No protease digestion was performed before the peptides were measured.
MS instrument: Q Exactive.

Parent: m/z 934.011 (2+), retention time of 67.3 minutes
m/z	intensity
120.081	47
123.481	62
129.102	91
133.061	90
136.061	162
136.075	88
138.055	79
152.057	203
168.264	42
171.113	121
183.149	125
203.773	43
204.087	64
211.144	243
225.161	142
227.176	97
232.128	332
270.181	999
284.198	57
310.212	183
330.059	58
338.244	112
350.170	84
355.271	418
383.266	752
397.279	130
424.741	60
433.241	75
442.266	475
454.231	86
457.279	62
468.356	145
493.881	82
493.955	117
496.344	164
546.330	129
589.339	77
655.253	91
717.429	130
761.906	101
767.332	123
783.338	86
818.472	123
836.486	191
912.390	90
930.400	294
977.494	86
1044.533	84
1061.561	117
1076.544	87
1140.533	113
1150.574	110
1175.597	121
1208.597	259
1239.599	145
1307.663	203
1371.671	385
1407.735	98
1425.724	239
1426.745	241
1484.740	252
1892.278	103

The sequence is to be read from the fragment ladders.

The precursor m/z of 934.011 at charge 2+ translates to a neutral mass of 1866.007 Da.

y ladder, starting at 19.018 for water plus a proton, read from the C-terminus:
y1 133.061: +114.043 = N
y2 232.128: +99.067 = V
y4 442.266: +210.138 = a gap that may be L/I + P (this step gives no order)
y5 589.339: +147.073 = F
y6 717.429: +128.090 = K
y7 818.472: +101.043 = T
y9 1061.561: +243.089 = a gap that may be D + Q, or E + N, or G + W (this step gives no order)
y10 1208.597: +147.036 = M(+15.99)
y11 1371.671: +163.074 = Y
y12 1484.740: +113.069 = L/I
MH+ - last y ion: 382.27 = an unresolved gap

We read the b series from the N-terminus, starting from a proton (1.007):
b2 171.113: +170.106 = a gap that may be A + V, or G + L/I (this step gives no order)
b3 270.181: +99.068 = V
b4 383.266: +113.085 = L/I
b5 496.344: +113.078 = L/I
b 1150.574: +654.230 = an unresolved gap
b 1425.724: +275.150 = a gap that may be F + K, or K + M(+15.99) (this step gives no order)

Together the steps give (170.106 Da)VLLYM[Oxidation](243.089 Da)TKF(210.138 Da)VN, with each open stretch written as its mass. Leu and Ile weigh the same, so both are written L.

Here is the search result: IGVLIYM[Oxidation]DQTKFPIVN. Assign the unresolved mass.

170.106 Da is IG, whose residues add up to 170.106.
243.089 Da is DQ, whose residues add up to 243.086.
210.138 Da is PI, whose residues add up to 210.137.
Peptide mass: 1865.996 Da (calculated).

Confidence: confident, 99%
Assignments: 120.08 is imm F | 133.06 is y(1) | 136.08 is imm Y | 171.11 is b(2) | 183.15 is int. PI-CO | 211.14 is int. PI | 227.18 is int. LI | 232.13 is y(2) | 270.18 is b(3) | 310.21 is int. PIV | 355.27 is a(4) | 383.27 is b(4) | 442.27 is y(4) | 457.28 is int. FPIV | 468.36 is a(5) | 496.34 is b(5) | 589.34 is y(5) | 717.43 is y(6) | 761.91 is b(13)^2 | 818.47 is y(7) | 1044.53 is y(9)-NH3 | 1061.56 is y(9) | 1150.57 is b(10) | 1208.60 is y(10) | 1307.66 is y(11)-CH4SO | 1371.67 is y(11) | 1407.74 is b(12)-H2O | 1425.72 is b(12) | 1484.74 is y(12)